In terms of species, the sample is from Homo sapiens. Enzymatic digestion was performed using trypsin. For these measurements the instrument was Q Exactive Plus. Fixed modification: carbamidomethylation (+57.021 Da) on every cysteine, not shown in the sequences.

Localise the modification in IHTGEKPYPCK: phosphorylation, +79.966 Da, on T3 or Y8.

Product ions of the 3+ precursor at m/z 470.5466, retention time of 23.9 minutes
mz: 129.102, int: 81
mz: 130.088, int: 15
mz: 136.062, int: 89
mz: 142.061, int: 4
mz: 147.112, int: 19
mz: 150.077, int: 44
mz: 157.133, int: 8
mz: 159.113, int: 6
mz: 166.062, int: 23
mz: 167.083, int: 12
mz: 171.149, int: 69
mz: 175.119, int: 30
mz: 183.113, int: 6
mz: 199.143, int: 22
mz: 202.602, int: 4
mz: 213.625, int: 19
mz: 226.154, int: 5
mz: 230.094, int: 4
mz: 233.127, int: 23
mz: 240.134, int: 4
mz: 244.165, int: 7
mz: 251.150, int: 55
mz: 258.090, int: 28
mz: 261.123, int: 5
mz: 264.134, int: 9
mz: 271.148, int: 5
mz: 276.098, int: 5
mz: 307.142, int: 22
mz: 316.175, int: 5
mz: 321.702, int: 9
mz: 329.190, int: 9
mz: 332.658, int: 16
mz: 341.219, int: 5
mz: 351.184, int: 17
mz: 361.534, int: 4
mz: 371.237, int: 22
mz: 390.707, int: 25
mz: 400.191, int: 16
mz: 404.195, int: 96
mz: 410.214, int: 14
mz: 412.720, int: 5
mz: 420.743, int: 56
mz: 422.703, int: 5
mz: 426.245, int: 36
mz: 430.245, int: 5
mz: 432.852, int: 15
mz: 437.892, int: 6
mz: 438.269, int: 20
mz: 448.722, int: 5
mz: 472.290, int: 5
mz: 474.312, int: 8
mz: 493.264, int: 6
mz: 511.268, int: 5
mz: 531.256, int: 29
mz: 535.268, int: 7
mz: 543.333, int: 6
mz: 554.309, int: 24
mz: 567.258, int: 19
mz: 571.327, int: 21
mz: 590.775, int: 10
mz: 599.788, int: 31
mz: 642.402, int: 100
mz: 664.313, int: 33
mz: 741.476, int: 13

Placement on T3 fits y5++ at 332.658, y4+ at 567.258 and y5+ at 664.313; placement on Y8 does not. T3 is the site: IHT[Phospho]GEKPYPCK.

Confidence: very strong
Explained peaks: 129.102 = y1-H2O+, 130.088 = y1-NH3+, 147.112 = y1+, 202.602 = y3++, 251.150 = b2+, 307.142 = y2+, 332.658 = y5++, 404.195 = y3+, 432.852 = y10+++, 437.892 = p-H3PO4+++, 531.256 = y9-H3PO4++, 567.258 = y4+, 599.788 = y10-H3PO4++, 664.313 = y5+